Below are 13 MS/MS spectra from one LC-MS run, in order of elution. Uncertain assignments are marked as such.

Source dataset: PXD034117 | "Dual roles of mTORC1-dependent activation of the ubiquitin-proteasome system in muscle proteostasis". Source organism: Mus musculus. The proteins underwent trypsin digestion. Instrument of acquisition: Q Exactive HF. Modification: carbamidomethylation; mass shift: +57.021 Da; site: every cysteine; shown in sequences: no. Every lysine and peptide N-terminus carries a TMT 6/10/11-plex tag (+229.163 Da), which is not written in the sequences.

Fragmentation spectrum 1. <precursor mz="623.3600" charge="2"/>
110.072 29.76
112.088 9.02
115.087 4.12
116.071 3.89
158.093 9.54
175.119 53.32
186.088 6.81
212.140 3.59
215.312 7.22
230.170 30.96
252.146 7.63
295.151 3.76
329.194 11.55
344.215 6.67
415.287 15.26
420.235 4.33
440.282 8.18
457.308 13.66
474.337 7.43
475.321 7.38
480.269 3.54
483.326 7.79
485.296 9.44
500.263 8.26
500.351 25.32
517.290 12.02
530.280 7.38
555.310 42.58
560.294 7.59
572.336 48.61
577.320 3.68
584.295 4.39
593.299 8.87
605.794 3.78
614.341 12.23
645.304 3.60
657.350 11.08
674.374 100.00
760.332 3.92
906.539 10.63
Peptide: ARDPPPAHR [strong]
Calculated monoisotopic mass: 1244.6941 Da; Matched intensity: 66%; Bond coverage: 5 of 8; Precursor neutral mass: 1244.705 Da; Residues whose order the peaks leave open: A1-R2, P6-H8
Marked peaks:
110.072 29.76 <imm. H>
112.088 9.02 <imm. R-NH3>
115.087 4.12 <?>
116.071 3.89 <?>
158.093 9.54 <y1-NH3>
175.119 53.32 <y1>
186.088 6.81 <?>
212.140 3.59 <?>
215.312 7.22 <?>
230.170 30.96 <whole tag>
252.146 7.63 <?>
295.151 3.76 <y2-NH3>
329.194 11.55 <?>
344.215 6.67 <?>
415.287 15.26 <?>
420.235 4.33 <?>
440.282 8.18 <b2-NH3>
457.308 13.66 <b2>
474.337 7.43 <?>
475.321 7.38 <?>
480.269 3.54 <y4>
483.326 7.79 <?>
485.296 9.44 <?>
500.263 8.26 <int PPPAH>
500.351 25.32 <?>
517.290 12.02 <?>
530.280 7.38 <?>
555.310 42.58 <b3-NH3>
560.294 7.59 <y5-NH3>
572.336 48.61 <b3>
577.320 3.68 <y5>
584.295 4.39 <?>
593.299 8.87 <?>
605.794 3.78 <?>
614.341 12.23 <?>
645.304 3.60 <?>
657.350 11.08 <y6-NH3>
674.374 100.00 <y6>
760.332 3.92 <?>
906.539 10.63 <?>
Likely interfering peptide: NADDDRGPR/2 at m/z 622.81, with y3 = 329.19, y4 = 485.30, b3 = 530.28, b4 = 645.30, b5 = 760.33

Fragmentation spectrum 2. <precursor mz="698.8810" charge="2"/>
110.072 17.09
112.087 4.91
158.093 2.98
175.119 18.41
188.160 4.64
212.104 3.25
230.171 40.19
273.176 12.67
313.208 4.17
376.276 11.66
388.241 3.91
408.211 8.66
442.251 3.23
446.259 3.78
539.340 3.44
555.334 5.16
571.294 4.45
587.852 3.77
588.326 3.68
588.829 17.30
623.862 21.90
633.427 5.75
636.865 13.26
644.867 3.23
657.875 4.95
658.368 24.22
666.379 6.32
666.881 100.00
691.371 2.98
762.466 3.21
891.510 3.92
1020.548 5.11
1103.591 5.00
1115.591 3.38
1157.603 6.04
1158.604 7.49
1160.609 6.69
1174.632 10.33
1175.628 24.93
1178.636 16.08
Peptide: M(ox)EEETKR [strong]
Calculated monoisotopic mass: 1395.7434 Da; Matched intensity: 43%; Bond coverage: 5 of 6; Precursor neutral mass: 1395.747 Da; Residues whose order the peaks leave open: T5-K6
Marked peaks:
110.072 17.09 <?>
112.087 4.91 <imm. R-NH3>
158.093 2.98 <y1-NH3>
175.119 18.41 <y1>
188.160 4.64 <?>
212.104 3.25 <?>
230.171 40.19 <whole tag>
273.176 12.67 <?>
313.208 4.17 <?>
376.276 11.66 <?>
388.241 3.91 <?>
408.211 8.66 <?>
442.251 3.23 <b2-CH4SO>
446.259 3.78 <y5²⁺>
539.340 3.44 <?>
555.334 5.16 <?>
571.294 4.45 <b3-CH4SO>
587.852 3.77 <?>
588.326 3.68 <?>
588.829 17.30 <?>
623.862 21.90 <?>
633.427 5.75 <y3>
636.865 13.26 <?>
644.867 3.23 <?>
657.875 4.95 <?>
658.368 24.22 <?>
666.379 6.32 <?>
666.881 100.00 <precursor-CH4SO²⁺>
691.371 2.98 <?>
762.466 3.21 <y4>
891.510 3.92 <y5>
1020.548 5.11 <y6>
1103.591 5.00 <?>
1115.591 3.38 <?>
1157.603 6.04 <?>
1158.604 7.49 <?>
1160.609 6.69 <?>
1174.632 10.33 <?>
1175.628 24.93 <?>
1178.636 16.08 <?>

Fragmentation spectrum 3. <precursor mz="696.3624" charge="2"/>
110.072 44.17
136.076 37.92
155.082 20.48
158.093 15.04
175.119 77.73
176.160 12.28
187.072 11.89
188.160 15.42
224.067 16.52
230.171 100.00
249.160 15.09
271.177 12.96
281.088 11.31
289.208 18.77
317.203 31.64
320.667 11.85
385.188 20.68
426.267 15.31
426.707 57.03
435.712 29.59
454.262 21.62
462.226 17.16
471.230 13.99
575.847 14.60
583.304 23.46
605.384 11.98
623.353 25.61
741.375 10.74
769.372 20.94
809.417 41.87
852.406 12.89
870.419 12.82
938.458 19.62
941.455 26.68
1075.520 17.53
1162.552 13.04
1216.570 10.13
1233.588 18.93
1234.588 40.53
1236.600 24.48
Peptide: SHEGETAYIR [very strong]
Calculated monoisotopic mass: 1390.7044 Da; Matched intensity: 76%; Bond coverage: 7 of 9; Precursor neutral mass: 1390.710 Da; Residues whose order the peaks leave open: G4-E5, Y8-I9
Marked peaks:
110.072 44.17 <imm. H>
136.076 37.92 <imm. Y>
155.082 20.48 <?>
158.093 15.04 <y1-NH3>
175.119 77.73 <y1>
176.160 12.28 <?>
187.072 11.89 <int EG>
188.160 15.42 <?>
224.067 16.52 <?>
230.171 100.00 <whole tag>
249.160 15.09 <?>
271.177 12.96 <y2-NH3>
281.088 11.31 <?>
289.208 18.77 <a1>
317.203 31.64 <b1>
320.667 11.85 <?>
385.188 20.68 <b5²⁺>
426.267 15.31 <a2>
426.707 57.03 <b6-H2O²⁺>
435.712 29.59 <b6²⁺>
454.262 21.62 <b2>
462.226 17.16 <b7-H2O²⁺>
471.230 13.99 <b7²⁺>
575.847 14.60 <?>
583.304 23.46 <b3>
605.384 11.98 <?>
623.353 25.61 <y5>
741.375 10.74 <a5>
769.372 20.94 <b5>
809.417 41.87 <y7>
852.406 12.89 <b6-H2O>
870.419 12.82 <b6>
938.458 19.62 <y8>
941.455 26.68 <b7>
1075.520 17.53 <y9>
1162.552 13.04 <?>
1216.570 10.13 <?>
1233.588 18.93 <?>
1234.588 40.53 <?>
1236.600 24.48 <?>

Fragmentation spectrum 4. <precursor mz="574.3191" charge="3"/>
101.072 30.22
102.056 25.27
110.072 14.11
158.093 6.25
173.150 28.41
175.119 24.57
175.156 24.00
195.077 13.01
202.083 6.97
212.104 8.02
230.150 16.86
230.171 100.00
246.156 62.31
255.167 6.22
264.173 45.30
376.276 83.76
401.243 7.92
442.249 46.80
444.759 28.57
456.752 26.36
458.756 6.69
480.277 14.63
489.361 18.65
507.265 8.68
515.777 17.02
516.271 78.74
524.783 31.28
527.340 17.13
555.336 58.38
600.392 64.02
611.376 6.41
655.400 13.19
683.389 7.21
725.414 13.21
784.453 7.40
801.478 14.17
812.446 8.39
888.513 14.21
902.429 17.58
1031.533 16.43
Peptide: ASVQM(ox)ATPGAWK [weak]; else PDPGRSSSTTEK picked at isotope +1 [very weak]
The fragments do not clearly separate these candidates.
Precursor neutral mass: 1719.935 Da
Marked peaks, taking the likeliest candidate:
101.072 30.22 <imm. Q>
102.056 25.27 <?>
110.072 14.11 <?>
158.093 6.25 <?>
173.150 28.41 <?>
175.119 24.57 <?>
175.156 24.00 <?>
195.077 13.01 <?>
202.083 6.97 <?>
212.104 8.02 <?>
230.150 16.86 <?>
230.171 100.00 <whole tag>
246.156 62.31 <?>
255.167 6.22 <?>
264.173 45.30 <?>
376.276 83.76 <y1>
401.243 7.92 <?>
442.249 46.80 <?>
444.759 28.57 <y6²⁺>
456.752 26.36 <?>
458.756 6.69 <?>
480.277 14.63 <y7²⁺>
489.361 18.65 <?>
507.265 8.68 <?>
515.777 17.02 <?>
516.271 78.74 <?>
524.783 31.28 <?>
527.340 17.13 <?>
555.336 58.38 <?>
600.392 64.02 <?>
611.376 6.41 <?>
655.400 13.19 <?>
683.389 7.21 <?>
725.414 13.21 <?>
784.453 7.40 <?>
801.478 14.17 <?>
812.446 8.39 <?>
888.513 14.21 <y6>
902.429 17.58 <?>
1031.533 16.43 <b8>

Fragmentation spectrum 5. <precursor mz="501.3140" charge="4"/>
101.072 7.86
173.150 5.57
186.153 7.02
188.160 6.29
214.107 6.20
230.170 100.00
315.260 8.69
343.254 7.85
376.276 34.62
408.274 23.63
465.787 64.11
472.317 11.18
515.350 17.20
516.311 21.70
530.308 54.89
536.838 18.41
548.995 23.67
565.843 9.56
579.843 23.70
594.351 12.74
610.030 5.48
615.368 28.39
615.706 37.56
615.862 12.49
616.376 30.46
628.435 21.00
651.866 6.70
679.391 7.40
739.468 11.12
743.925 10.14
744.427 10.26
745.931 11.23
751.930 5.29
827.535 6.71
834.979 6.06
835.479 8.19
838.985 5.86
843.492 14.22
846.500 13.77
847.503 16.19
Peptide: LKDDEVAQLRK [very strong]
Calculated monoisotopic mass: 2001.2191 Da; Matched intensity: 58%; Bond coverage: 8 of 10; Precursor neutral mass: 2001.227 Da; Residues whose order the peaks leave open: A7-Q8, L9-R10
Marked peaks:
101.072 7.86 <imm. Q>
173.150 5.57 <?>
186.153 7.02 <?>
188.160 6.29 <?>
214.107 6.20 <?>
230.170 100.00 <whole tag>
315.260 8.69 <a1>
343.254 7.85 <b1>
376.276 34.62 <y1>
408.274 23.63 <b3²⁺>
465.787 64.11 <b4²⁺>
472.317 11.18 <y6²⁺>
515.350 17.20 <y2-NH3>
516.311 21.70 <?>
530.308 54.89 <b5²⁺>
536.838 18.41 <y7²⁺>
548.995 23.67 <?>
565.843 9.56 <?>
579.843 23.70 <b6²⁺>
594.351 12.74 <y8²⁺>
610.030 5.48 <?>
615.368 28.39 <?>
615.706 37.56 <?>
615.862 12.49 <?>
616.376 30.46 <?>
628.435 21.00 <y3-NH3>
651.866 6.70 <y9²⁺>
679.391 7.40 <b8²⁺>
739.468 11.12 <?>
743.925 10.14 <?>
744.427 10.26 <?>
745.931 11.23 <?>
751.930 5.29 <?>
827.535 6.71 <y5-NH3>
834.979 6.06 <?>
835.479 8.19 <?>
838.985 5.86 <?>
843.492 14.22 <?>
846.500 13.77 <?>
847.503 16.19 <?>

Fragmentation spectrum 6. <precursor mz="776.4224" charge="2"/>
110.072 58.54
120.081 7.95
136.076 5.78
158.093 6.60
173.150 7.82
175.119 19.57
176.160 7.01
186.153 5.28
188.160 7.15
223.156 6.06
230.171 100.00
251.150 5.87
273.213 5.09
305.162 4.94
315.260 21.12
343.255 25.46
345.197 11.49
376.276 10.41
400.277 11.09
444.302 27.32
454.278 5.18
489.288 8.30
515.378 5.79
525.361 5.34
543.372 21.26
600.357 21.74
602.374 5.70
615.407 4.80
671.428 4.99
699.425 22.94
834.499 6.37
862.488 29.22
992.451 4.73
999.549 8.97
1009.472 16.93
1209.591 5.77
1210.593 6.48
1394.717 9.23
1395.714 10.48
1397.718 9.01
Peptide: LTVPSSQNSSFR [strong]
Calculated monoisotopic mass: 1550.8256 Da; Matched intensity: 49%; Bond coverage: 4 of 11; Precursor neutral mass: 1550.830 Da; Residues whose order the peaks leave open: P4-F11
Marked peaks:
110.072 58.54 <?>
120.081 7.95 <imm. F>
136.076 5.78 <?>
158.093 6.60 <y1-NH3>
173.150 7.82 <?>
175.119 19.57 <y1>
176.160 7.01 <?>
186.153 5.28 <?>
188.160 7.15 <?>
223.156 6.06 <?>
230.171 100.00 <whole tag>
251.150 5.87 <?>
273.213 5.09 <?>
305.162 4.94 <y2-NH3>
315.260 21.12 <a1>
343.255 25.46 <b1>
345.197 11.49 <?>
376.276 10.41 <?>
400.277 11.09 <?>
444.302 27.32 <b2>
454.278 5.18 <?>
489.288 8.30 <?>
515.378 5.79 <a3>
525.361 5.34 <b3-H2O>
543.372 21.26 <b3>
600.357 21.74 <?>
602.374 5.70 <?>
615.407 4.80 <?>
671.428 4.99 <?>
699.425 22.94 <?>
834.499 6.37 <?>
862.488 29.22 <?>
992.451 4.73 <y9-NH3>
999.549 8.97 <?>
1009.472 16.93 <y9>
1209.591 5.77 <y11>
1210.593 6.48 <y11 M+1>
1394.717 9.23 <?>
1395.714 10.48 <?>
1397.718 9.01 <?>

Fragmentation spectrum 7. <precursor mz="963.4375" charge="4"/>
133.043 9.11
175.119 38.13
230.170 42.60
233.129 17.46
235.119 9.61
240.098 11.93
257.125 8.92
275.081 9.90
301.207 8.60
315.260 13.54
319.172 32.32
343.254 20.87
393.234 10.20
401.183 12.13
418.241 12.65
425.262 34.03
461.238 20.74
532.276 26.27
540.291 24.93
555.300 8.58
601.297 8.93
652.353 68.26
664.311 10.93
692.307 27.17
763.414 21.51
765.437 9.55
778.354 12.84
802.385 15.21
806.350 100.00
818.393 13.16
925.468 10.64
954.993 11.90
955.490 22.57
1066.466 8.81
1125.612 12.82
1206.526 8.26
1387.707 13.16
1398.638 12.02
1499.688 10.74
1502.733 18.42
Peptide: ACACNPYGTVQQQSSCNPVTGQCQCLPHVSGR [strong]
Calculated monoisotopic mass: 3849.7065 Da; Matched intensity: 64%; Bond coverage: 15 of 31; Precursor neutral mass: 3849.721 Da; Residues whose order the peaks leave open: P6-Y7, G8-V19, G21-Q24, S30-G31
Marked peaks:
133.043 9.11 <imm. C(cam)>
175.119 38.13 <y1>
230.170 42.60 <whole tag>
233.129 17.46 <?>
235.119 9.61 <int PH>
240.098 11.93 <?>
257.125 8.92 <int QQ>
275.081 9.90 <int CN>
301.207 8.60 <b1>
315.260 13.54 <?>
319.172 32.32 <y3>
343.254 20.87 <?>
393.234 10.20 <?>
401.183 12.13 <?>
418.241 12.65 <y4>
425.262 34.03 <?>
461.238 20.74 <b2>
532.276 26.27 <b3>
540.291 24.93 <?>
555.300 8.58 <y5>
601.297 8.93 <?>
652.353 68.26 <y6>
664.311 10.93 <a4>
692.307 27.17 <b4>
763.414 21.51 <?>
765.437 9.55 <y7>
778.354 12.84 <a5>
802.385 15.21 <?>
806.350 100.00 <b5>
818.393 13.16 <?>
925.468 10.64 <y8>
954.993 11.90 <?>
955.490 22.57 <?>
1066.466 8.81 <b7>
1125.612 12.82 <?>
1206.526 8.26 <b9-H2O>
1387.707 13.16 <?>
1398.638 12.02 <y12>
1499.688 10.74 <y13>
1502.733 18.42 <?>
Likely interfering peptide: IPEGERVDFDDIHR/2 at m/z 964.00, with y3 = 425.26, y4 = 540.29, y6 = 802.39, b8 = 1125.61, b10 = 1387.71, b11 = 1502.73

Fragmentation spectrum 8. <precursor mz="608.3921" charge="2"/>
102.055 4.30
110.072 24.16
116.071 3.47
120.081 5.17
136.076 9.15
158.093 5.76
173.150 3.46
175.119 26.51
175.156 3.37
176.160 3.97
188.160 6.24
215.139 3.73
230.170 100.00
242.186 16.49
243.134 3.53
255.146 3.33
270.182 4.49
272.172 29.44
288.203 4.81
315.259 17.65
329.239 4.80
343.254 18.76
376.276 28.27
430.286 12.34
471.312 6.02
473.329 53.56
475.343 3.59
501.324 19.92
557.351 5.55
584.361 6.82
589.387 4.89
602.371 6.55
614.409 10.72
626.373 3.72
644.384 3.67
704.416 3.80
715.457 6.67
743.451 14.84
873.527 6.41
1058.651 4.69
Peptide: ISAIEPK [very strong]
Calculated monoisotopic mass: 1214.7640 Da; Matched intensity: 62%; Bond coverage: 6 of 6; Precursor neutral mass: 1214.770 Da; Residues whose order the peaks leave open: none
Marked peaks:
102.055 4.30 <imm. E>
110.072 24.16 <?>
116.071 3.47 <?>
120.081 5.17 <?>
136.076 9.15 <?>
158.093 5.76 <?>
173.150 3.46 <?>
175.119 26.51 <?>
175.156 3.37 <?>
176.160 3.97 <?>
188.160 6.24 <?>
215.139 3.73 <int IE-CO>
230.170 100.00 <whole tag>
242.186 16.49 <?>
243.134 3.53 <int IE>
255.146 3.33 <?>
270.182 4.49 <?>
272.172 29.44 <?>
288.203 4.81 <?>
315.259 17.65 <a1>
329.239 4.80 <?>
343.254 18.76 <b1>
376.276 28.27 <y1>
430.286 12.34 <b2>
471.312 6.02 <?>
473.329 53.56 <y2>
475.343 3.59 <?>
501.324 19.92 <b3>
557.351 5.55 <?>
584.361 6.82 <y3-H2O>
589.387 4.89 <?>
602.371 6.55 <y3>
614.409 10.72 <b4>
626.373 3.72 <?>
644.384 3.67 <?>
704.416 3.80 <?>
715.457 6.67 <y4>
743.451 14.84 <b5>
873.527 6.41 <y6>
1058.651 4.69 <?>

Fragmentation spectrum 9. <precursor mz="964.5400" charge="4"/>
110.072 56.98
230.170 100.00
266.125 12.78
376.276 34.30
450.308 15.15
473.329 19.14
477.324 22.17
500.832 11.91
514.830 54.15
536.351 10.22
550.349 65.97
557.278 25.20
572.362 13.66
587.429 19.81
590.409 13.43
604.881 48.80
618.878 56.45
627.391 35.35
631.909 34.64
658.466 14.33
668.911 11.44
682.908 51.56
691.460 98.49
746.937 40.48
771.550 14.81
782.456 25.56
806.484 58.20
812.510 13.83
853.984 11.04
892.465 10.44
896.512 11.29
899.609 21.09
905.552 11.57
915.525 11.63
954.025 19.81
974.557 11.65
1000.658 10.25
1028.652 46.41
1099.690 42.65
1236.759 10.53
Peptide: KALQEAHQQTLDDLQAEEDKVNSLSK [strong]
Calculated monoisotopic mass: 3854.1197 Da; Matched intensity: 57%; Bond coverage: 10 of 25; Precursor neutral mass: 3854.131 Da; Residues whose order the peaks leave open: T10-S25
Marked peaks:
110.072 56.98 <imm. H>
230.170 100.00 <whole tag>
266.125 12.78 <int HQ>
376.276 34.30 <y1>
450.308 15.15 <b4²⁺>
473.329 19.14 <?>
477.324 22.17 <?>
500.832 11.91 <?>
514.830 54.15 <b5²⁺>
536.351 10.22 <?>
550.349 65.97 <b6²⁺>
557.278 25.20 <?>
572.362 13.66 <int DKV>
587.429 19.81 <b1>
590.409 13.43 <?>
604.881 48.80 <?>
618.878 56.45 <b7²⁺>
627.391 35.35 <?>
631.909 34.64 <?>
658.466 14.33 <b2>
668.911 11.44 <?>
682.908 51.56 <b8²⁺>
691.460 98.49 <?>
746.937 40.48 <b9²⁺>
771.550 14.81 <b3>
782.456 25.56 <?>
806.484 58.20 <?>
812.510 13.83 <?>
853.984 11.04 <?>
892.465 10.44 <?>
896.512 11.29 <?>
899.609 21.09 <b4>
905.552 11.57 <?>
915.525 11.63 <?>
954.025 19.81 <?>
974.557 11.65 <?>
1000.658 10.25 <a5>
1028.652 46.41 <b5>
1099.690 42.65 <b6>
1236.759 10.53 <b7>

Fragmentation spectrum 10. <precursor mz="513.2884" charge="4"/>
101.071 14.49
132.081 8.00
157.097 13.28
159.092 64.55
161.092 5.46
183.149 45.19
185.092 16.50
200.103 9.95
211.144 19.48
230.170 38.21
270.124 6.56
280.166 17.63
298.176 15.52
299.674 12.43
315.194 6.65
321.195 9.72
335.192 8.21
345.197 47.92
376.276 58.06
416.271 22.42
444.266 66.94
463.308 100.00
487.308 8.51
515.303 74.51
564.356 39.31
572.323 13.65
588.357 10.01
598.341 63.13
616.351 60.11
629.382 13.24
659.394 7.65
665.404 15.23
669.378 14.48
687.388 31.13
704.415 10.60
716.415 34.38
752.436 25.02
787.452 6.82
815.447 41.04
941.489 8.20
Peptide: DVATAQWSPLSTTSK [very strong]
Calculated monoisotopic mass: 2049.1148 Da; Matched intensity: 87%; Bond coverage: 11 of 14; Precursor neutral mass: 2049.124 Da; Residues whose order the peaks leave open: W7-L10
Marked peaks:
101.071 14.49 <imm. Q>
132.081 8.00 <?>
157.097 13.28 <int SP-CO>
159.092 64.55 <imm. W>
161.092 5.46 <?>
183.149 45.19 <int PL-CO>
185.092 16.50 <int SP>
200.103 9.95 <int AQ>
211.144 19.48 <int PL>
230.170 38.21 <whole tag>
270.124 6.56 <?>
280.166 17.63 <int SPL-H2O>
298.176 15.52 <int SPL>
299.674 12.43 <?>
315.194 6.65 <?>
321.195 9.72 <?>
335.192 8.21 <?>
345.197 47.92 <b1>
376.276 58.06 <y1>
416.271 22.42 <a2>
444.266 66.94 <b2>
463.308 100.00 <y2>
487.308 8.51 <a3>
515.303 74.51 <b3>
564.356 39.31 <y3>
572.323 13.65 <?>
588.357 10.01 <a4>
598.341 63.13 <b4-H2O>
616.351 60.11 <b4>
629.382 13.24 <?>
659.394 7.65 <a5>
665.404 15.23 <y4>
669.378 14.48 <b5-H2O>
687.388 31.13 <b5>
704.415 10.60 <?>
716.415 34.38 <?>
752.436 25.02 <y5>
787.452 6.82 <a6>
815.447 41.04 <b6>
941.489 8.20 <?>

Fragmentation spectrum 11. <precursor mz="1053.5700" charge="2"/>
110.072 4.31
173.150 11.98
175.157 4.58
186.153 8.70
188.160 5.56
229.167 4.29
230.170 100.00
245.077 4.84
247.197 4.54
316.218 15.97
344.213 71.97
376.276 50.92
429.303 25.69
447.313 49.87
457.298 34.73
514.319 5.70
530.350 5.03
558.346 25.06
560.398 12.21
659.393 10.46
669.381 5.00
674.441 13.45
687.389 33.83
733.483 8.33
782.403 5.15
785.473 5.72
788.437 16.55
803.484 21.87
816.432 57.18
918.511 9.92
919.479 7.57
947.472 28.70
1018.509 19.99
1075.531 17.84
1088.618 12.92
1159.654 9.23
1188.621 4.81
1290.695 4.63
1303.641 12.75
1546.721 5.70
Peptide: NLTEEMAGLDENIAK [very strong]
Calculated monoisotopic mass: 2105.1080 Da; Matched intensity: 92%; Bond coverage: 14 of 14; Precursor neutral mass: 2105.125 Da; Residues whose order the peaks leave open: none
Marked peaks:
110.072 4.31 <?>
173.150 11.98 <?>
175.157 4.58 <?>
186.153 8.70 <?>
188.160 5.56 <?>
229.167 4.29 <?>
230.170 100.00 <whole tag>
245.077 4.84 <int DE>
247.197 4.54 <?>
316.218 15.97 <a1>
344.213 71.97 <b1>
376.276 50.92 <y1>
429.303 25.69 <a2>
447.313 49.87 <y2>
457.298 34.73 <b2>
514.319 5.70 <?>
530.350 5.03 <a3>
558.346 25.06 <b3>
560.398 12.21 <y3>
659.393 10.46 <a4>
669.381 5.00 <b4-H2O>
674.441 13.45 <y4>
687.389 33.83 <b4>
733.483 8.33 <?>
782.403 5.15 <?>
785.473 5.72 <y5-H2O>
788.437 16.55 <a5>
803.484 21.87 <y5>
816.432 57.18 <b5>
918.511 9.92 <y6>
919.479 7.57 <a6>
947.472 28.70 <b6>
1018.509 19.99 <b7>
1075.531 17.84 <b8>
1088.618 12.92 <y8>
1159.654 9.23 <y9>
1188.621 4.81 <b9>
1290.695 4.63 <y10>
1303.641 12.75 <b10>
1546.721 5.70 <b12>

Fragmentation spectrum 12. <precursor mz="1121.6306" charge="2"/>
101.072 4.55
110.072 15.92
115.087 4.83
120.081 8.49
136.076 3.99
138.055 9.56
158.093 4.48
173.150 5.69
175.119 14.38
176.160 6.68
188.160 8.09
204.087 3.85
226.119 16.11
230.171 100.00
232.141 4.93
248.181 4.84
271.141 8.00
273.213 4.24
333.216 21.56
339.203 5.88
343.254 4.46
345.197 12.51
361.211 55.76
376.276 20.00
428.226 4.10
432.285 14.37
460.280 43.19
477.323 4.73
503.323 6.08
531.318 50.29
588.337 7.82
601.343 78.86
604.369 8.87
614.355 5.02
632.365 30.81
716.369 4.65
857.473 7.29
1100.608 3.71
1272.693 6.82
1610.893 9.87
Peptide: MVATPQITAGTILDGVNVGR [very strong]
Calculated monoisotopic mass: 2241.2354 Da; Matched intensity: 80%; Bond coverage: 11 of 19; Precursor neutral mass: 2241.247 Da; Residues whose order the peaks leave open: P5-Q6, T8-A9, G10-L13, G15-V18
Marked peaks:
101.072 4.55 <imm. Q>
110.072 15.92 <?>
115.087 4.83 <?>
120.081 8.49 <?>
136.076 3.99 <?>
138.055 9.56 <?>
158.093 4.48 <y1-NH3>
173.150 5.69 <?>
175.119 14.38 <y1>
176.160 6.68 <?>
188.160 8.09 <?>
204.087 3.85 <?>
226.119 16.11 <int PQ>
230.171 100.00 <whole tag>
232.141 4.93 <y2>
248.181 4.84 <?>
271.141 8.00 <int GVN>
273.213 4.24 <?>
333.216 21.56 <a1>
339.203 5.88 <int PQI>
343.254 4.46 <?>
345.197 12.51 <?>
361.211 55.76 <b1>
376.276 20.00 <?>
428.226 4.10 <y4-NH3>
432.285 14.37 <a2>
460.280 43.19 <b2>
477.323 4.73 <?>
503.323 6.08 <a3>
531.318 50.29 <b3>
588.337 7.82 <?>
601.343 78.86 <y6>
604.369 8.87 <a4>
614.355 5.02 <b4-H2O>
632.365 30.81 <b4>
716.369 4.65 <y7>
857.473 7.29 <b6>
1100.608 3.71 <y11>
1272.693 6.82 <y13>
1610.893 9.87 <y16>

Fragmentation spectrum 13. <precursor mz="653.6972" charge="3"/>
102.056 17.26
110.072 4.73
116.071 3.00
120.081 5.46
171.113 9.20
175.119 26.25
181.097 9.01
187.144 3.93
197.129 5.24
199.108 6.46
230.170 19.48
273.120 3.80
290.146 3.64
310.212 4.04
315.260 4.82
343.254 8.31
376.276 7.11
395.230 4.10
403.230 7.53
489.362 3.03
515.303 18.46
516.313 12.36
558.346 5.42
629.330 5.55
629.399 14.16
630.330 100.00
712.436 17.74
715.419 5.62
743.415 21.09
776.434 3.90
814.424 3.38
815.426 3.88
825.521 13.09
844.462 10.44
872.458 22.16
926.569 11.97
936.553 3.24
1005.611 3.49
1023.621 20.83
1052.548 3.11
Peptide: LGDDLEPTLM(ox)LLLDR [very strong]
Calculated monoisotopic mass: 1958.0597 Da; Matched intensity: 86%; Bond coverage: 11 of 14; Precursor neutral mass: 1958.070 Da; Residues whose order the peaks leave open: G2-D3, P7-L9
Marked peaks:
102.056 17.26 <imm. E>
110.072 4.73 <?>
116.071 3.00 <?>
120.081 5.46 <?>
171.113 9.20 <int PT-CO>
175.119 26.25 <y1>
181.097 9.01 <int PT-H2O>
187.144 3.93 <?>
197.129 5.24 <?>
199.108 6.46 <int PT>
230.170 19.48 <whole tag>
273.120 3.80 <y2-NH3>
290.146 3.64 <y2>
310.212 4.04 <?>
315.260 4.82 <a1>
343.254 8.31 <b1>
376.276 7.11 <?>
395.230 4.10 <?>
403.230 7.53 <y3>
489.362 3.03 <?>
515.303 18.46 <b3>
516.313 12.36 <y4>
558.346 5.42 <?>
629.330 5.55 <?>
629.399 14.16 <y5>
630.330 100.00 <b4>
712.436 17.74 <y6-CH4SO>
715.419 5.62 <a5>
743.415 21.09 <b5>
776.434 3.90 <y6>
814.424 3.38 <?>
815.426 3.88 <?>
825.521 13.09 <y7-CH4SO>
844.462 10.44 <a6>
872.458 22.16 <b6>
926.569 11.97 <y8-CH4SO>
936.553 3.24 <?>
1005.611 3.49 <?>
1023.621 20.83 <y9-CH4SO>
1052.548 3.11 <b8-H2O>